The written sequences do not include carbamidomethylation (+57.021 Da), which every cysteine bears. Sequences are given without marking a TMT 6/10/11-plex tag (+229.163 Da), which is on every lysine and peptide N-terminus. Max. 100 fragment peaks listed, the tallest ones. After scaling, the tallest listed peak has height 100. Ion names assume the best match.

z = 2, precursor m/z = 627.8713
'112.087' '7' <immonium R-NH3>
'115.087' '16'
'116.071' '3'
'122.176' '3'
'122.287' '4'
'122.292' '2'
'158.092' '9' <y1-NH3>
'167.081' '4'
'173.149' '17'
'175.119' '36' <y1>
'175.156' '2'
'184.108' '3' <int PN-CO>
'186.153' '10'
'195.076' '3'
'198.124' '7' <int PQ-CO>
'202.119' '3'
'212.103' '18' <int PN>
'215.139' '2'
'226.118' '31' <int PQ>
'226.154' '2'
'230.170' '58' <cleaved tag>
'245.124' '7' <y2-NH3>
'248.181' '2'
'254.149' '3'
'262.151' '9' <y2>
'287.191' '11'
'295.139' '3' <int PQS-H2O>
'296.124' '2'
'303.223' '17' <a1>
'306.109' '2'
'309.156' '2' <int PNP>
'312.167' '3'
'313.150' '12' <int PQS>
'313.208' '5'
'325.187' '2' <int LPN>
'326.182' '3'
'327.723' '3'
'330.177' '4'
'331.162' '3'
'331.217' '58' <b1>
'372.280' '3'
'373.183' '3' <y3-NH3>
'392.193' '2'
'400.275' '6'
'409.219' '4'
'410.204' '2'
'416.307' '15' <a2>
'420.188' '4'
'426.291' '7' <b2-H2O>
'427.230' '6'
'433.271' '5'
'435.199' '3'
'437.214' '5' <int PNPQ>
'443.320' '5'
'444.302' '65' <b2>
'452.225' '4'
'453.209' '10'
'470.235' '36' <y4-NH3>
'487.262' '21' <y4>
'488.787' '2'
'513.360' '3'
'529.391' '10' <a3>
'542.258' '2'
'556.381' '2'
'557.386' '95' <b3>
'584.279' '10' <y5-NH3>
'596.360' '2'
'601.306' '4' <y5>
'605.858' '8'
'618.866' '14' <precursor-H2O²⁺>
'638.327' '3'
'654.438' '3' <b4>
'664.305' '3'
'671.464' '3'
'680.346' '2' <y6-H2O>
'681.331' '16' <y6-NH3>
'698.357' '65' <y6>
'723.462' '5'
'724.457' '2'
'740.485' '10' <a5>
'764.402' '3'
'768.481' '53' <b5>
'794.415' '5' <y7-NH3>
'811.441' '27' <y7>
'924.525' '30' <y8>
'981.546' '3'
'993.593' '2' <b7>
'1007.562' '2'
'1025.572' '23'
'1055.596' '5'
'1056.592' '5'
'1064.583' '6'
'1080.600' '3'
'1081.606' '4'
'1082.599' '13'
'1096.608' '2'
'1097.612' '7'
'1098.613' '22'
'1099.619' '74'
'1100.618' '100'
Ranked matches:
- TILPNPQSR | firm
Chemical formula: C52[13C]4H96N15[15N]O16 | Theoretical neutral mass: 1253.7295 Da | Mass error: -1.1 ppm | Share of listed intensity explained: 62% | Bonds covered: 7 of 8 | Protein match: Tyrosine-protein phosphatase non-receptor type 7 (Ptpn7, P49445) | Residues: 127-135 | Precursor neutral mass: 1253.728 Da | Order not fixed by the main ion series: P6-Q7

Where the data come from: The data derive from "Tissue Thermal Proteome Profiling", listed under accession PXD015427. Organism of origin: Rattus norvegicus. Protein cleavage by trypsin. Which instrument and fragmentation? Q Exactive and HCD.